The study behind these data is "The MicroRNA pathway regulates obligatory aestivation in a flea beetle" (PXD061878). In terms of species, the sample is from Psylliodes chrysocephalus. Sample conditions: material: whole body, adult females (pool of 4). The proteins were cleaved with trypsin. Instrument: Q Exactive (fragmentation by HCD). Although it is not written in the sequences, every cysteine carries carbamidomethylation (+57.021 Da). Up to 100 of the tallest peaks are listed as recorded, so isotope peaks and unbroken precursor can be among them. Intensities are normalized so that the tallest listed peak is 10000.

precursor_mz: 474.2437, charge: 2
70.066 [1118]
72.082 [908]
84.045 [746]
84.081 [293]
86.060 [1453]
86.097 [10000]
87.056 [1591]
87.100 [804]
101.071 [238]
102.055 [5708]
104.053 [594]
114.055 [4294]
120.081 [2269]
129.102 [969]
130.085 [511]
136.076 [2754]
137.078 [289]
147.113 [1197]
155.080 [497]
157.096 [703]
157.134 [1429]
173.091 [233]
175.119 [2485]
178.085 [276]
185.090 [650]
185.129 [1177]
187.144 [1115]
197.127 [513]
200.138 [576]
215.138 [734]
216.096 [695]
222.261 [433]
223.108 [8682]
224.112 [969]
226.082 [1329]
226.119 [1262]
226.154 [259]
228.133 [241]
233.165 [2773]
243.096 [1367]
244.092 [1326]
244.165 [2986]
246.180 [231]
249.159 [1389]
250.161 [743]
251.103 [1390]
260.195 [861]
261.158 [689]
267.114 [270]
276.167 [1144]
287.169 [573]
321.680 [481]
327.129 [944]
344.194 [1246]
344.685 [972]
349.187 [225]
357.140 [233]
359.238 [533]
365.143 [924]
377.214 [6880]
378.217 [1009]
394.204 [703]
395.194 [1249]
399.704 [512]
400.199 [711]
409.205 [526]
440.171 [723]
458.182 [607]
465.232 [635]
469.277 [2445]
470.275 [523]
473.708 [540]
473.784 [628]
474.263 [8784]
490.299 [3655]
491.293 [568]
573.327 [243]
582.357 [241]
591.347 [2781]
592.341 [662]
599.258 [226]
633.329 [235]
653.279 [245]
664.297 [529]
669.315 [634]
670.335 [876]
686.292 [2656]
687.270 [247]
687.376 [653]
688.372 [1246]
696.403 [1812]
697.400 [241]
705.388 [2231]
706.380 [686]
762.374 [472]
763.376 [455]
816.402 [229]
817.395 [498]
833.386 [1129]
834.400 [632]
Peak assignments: 84.045 -> immonium E-H2O; 86.060 -> a1+; 86.097 -> immonium L/I; 87.056 -> immonium N; 87.100 -> immonium L/I isotope; 102.055 -> immonium E; 114.055 -> b1+; 175.119 -> y1+; 243.096 -> b2+; 276.167 -> y2+; 287.169 -> y5-H2O++; 344.194 -> y6-H2O++; 344.685 -> y6-NH3++; 357.140 -> b3+; 377.214 -> y3+; 378.217 -> y3+ isotope; 409.205 -> y7-NH3++; 490.299 -> y4+; 591.347 -> y5+; 687.376 -> y6-H2O+; 705.388 -> y6+
Best match: (+42.01)-AENTITTR, near certain, 99%
Molecular formula: C38H66N12O16 | Error: +0.9 ppm | Share of listed intensity explained: 38% | Bonds covered: 7 of 7 | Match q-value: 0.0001
Probable co-eluting peptide: SYNLPQPK [z=2] - 147.113 -> y1+; 244.165 -> y2+; 251.103 -> b2+; 365.143 -> b3+; 469.277 -> y4+; 582.357 -> y5+; 696.403 -> y6+